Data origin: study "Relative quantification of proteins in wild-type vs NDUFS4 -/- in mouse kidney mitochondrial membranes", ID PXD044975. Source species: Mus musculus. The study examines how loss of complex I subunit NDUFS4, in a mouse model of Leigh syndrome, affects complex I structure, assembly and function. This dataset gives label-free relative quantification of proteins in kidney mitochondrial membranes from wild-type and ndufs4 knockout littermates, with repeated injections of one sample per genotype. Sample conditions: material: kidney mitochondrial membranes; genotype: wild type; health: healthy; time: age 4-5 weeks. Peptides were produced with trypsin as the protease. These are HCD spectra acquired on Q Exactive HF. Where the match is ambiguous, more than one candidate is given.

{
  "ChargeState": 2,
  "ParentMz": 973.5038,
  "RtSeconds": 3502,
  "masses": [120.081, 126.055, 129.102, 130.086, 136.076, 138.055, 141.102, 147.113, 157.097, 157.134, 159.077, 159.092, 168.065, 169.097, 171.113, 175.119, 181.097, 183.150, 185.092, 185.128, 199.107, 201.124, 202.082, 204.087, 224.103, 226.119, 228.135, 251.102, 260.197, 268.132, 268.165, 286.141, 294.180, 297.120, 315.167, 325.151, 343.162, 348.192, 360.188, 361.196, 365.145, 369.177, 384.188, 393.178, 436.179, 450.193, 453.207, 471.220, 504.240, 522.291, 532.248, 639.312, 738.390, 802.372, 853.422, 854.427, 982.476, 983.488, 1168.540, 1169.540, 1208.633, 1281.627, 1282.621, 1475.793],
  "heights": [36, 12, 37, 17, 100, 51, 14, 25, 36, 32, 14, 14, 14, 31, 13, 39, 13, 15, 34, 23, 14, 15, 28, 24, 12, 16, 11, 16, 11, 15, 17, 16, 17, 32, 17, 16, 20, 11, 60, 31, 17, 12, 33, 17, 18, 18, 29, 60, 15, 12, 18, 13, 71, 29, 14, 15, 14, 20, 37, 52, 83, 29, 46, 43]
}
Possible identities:
1. SPTGQPAVPQSNFLDLFK 0.99
Formula: C89H136N22O27 | Calculated monoisotopic mass: 1944.9945 Da | Mass error: -0.8 ppm | Share of listed intensity explained: 34% | Bond coverage: 9 of 17 | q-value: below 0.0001 | Protein's organism: Mus musculus | Residues whose order the peaks leave open: S1-P2, P6-A7, P9-L14, D15-L16
Fragment matches: y10 at 1208.633, b5 at 471.220, y13 at 1475.793, y1-H2O at 129.102, imm(F) at 120.081, a2 at 157.097, b2 at 185.092, internal-PTGQ at 384.188, b5-H2O at 453.207, y1 at 147.113, b4 at 343.162, internal-PAV at 268.165, y1-NH3 at 130.086, y2 at 294.180, a4 at 315.167, b3 at 286.141, b4-H2O at 325.151, b3-H2O at 268.132, b7 at 639.312, y4 at 522.291